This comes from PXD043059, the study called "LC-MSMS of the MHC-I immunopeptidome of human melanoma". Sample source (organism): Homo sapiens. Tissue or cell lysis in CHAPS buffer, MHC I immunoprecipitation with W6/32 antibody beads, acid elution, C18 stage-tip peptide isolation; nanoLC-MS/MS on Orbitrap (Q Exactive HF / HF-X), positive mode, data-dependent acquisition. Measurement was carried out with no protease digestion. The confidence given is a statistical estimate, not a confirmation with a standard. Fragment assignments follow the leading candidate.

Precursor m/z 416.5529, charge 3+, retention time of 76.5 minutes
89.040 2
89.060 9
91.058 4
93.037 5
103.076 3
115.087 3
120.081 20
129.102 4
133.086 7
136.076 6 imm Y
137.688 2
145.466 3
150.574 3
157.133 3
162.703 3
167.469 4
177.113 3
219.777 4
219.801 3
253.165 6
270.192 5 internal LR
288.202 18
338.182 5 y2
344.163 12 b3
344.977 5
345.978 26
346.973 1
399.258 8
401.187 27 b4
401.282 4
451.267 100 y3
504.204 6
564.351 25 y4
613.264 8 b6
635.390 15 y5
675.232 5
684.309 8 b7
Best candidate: M(ox)PVGPDAILRY, probability 99%
Precursor error: -0.9 ppm
Explained intensity: 56%
Protein's organism: Homo sapiens
Measured neutral mass: 1246.637 Da
Order not shown by the fragments: M1-V3, P5-D6, R10-Y11